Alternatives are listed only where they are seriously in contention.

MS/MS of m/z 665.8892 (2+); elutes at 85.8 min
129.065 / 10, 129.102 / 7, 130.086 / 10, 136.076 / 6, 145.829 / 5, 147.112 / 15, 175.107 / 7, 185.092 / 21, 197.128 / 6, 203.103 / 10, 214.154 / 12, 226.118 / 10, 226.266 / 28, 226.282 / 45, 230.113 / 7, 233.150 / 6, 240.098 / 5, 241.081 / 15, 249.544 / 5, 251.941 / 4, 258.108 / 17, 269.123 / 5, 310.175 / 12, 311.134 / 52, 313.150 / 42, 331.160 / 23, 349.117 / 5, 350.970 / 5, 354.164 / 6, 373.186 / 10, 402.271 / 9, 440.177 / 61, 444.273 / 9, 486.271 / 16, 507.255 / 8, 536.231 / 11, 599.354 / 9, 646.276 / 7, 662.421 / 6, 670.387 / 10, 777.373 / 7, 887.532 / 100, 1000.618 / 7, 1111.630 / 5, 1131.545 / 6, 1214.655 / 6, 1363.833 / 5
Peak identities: 147.11 [y(1) +K], 402.27 [y(4) +LAA], 662.42 [y(6) +FL], 887.53 [y(8) +PQ], 444.27 [y(8)++], 1000.62 [y(9) +I], 203.10 [b(2) +TT], 331.16 [b(3) +Q], 129.10 [y(1)-H2O], 130.09 [y(1)-NH3], 185.09 [b(2)-H2O], 313.15 [b(3)-H2O], 175.11 [a(2)], 373.19 [int(PQF)], 486.27 [int(IPQF)], 599.35 [int(PQFLL)], 670.39 [int(PQFLLA)]
Suggested sequence: TTQIPQFLLAAK
Estimated probability: 99%
Formula: C62H103N15O17; Share of listed intensity explained: 45%; Protein: RNA helicase (CHLRE_07g329150v5, A0A2K3DJQ8); Organism: Chlamydomonas reinhardtii; Measured neutral mass: 1329.764 Da; Residues whose order the peaks leave open: P5-Q6, F7-L8, L9-A11

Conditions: Organisms in this study: Synechocystis sp. PCC 6803 and Chlamydomonas reinhardtii. Experimental condition: extract: co-immunoprecipitation eluate, in-gel trypsin digest. The peptides come from proteins digested with trypsin. Fragmentation used: HCD.